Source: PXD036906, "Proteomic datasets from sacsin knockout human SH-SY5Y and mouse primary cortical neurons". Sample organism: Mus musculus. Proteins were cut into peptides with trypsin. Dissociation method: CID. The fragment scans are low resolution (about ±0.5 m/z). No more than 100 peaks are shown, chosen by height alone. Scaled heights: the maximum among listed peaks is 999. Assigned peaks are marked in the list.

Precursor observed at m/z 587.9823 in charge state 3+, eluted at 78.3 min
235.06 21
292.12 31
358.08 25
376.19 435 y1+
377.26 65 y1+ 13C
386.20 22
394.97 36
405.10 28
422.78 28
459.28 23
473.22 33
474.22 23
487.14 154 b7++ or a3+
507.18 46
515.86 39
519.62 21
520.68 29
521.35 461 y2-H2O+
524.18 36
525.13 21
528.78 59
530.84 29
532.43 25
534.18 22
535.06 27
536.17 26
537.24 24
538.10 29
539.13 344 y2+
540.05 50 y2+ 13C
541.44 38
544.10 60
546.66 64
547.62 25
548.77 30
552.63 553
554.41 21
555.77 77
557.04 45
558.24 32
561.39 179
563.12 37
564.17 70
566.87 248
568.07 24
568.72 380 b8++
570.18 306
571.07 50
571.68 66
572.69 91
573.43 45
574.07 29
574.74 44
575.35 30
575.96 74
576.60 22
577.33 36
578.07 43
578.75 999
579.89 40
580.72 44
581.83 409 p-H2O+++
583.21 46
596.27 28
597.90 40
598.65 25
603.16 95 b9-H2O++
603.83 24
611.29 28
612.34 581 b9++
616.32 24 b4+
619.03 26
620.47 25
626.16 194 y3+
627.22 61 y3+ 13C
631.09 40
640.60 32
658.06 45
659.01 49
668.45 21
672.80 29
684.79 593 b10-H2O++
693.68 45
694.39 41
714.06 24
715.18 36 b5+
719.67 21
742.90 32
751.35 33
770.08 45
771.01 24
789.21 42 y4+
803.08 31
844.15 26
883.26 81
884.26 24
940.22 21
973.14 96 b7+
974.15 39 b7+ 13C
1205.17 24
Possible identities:
1. (+229.16)-GVETVEEYSYK(+229.16)	0.99
Elemental formula: C74[13C]8H126N14[15N]2O26; Mass error: +0.7 ppm; Explained intensity: 45%; Neutral mass: 1760.925 Da; Stretches of unproven order: G1-T4